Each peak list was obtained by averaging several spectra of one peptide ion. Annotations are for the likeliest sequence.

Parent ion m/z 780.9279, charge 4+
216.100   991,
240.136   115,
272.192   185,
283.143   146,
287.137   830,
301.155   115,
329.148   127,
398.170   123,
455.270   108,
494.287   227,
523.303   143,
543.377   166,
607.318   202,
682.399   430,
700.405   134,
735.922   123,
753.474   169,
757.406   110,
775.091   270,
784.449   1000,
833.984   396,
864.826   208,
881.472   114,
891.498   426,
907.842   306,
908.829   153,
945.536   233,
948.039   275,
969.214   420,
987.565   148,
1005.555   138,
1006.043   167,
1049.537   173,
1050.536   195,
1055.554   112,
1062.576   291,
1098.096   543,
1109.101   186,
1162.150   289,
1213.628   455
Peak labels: 784.45 y14++ | 216.10 b2 | 287.14 b3 | 1098.10 y20++ | 891.50 y16++ | 969.21 y27+++ | 833.98 y15++ | 907.84 y25+++ | 1062.58 y19++ | 1162.15 y21++ | 948.04 y17++ | 945.54 y26+++ | 494.29 y8++ | 864.83 y24+++ | 272.19 y4++ | 753.47 y6-H2O | 1006.04 y18++ isotope | 543.38 y4 | 987.57 y8 | 523.30 y14+++ | 1005.56 y18++ | 700.41 y12++ | 735.92 y13++ | 240.14 int(PAA)
Proposed sequence: SQAIEGLVKANDIDVPAALIDSEIDVLRR (0.99)
Mods: none
Intensity explained: 72%
Bond coverage: 16 of 28
Protein: Trigger factor (tig, P0A850)
Residues the ladder does not order: S1-Q2, G6-V8, A18-D21, S22-D25, V26-R29

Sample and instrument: Material from Escherichia coli was analysed. Fragmented using HCD.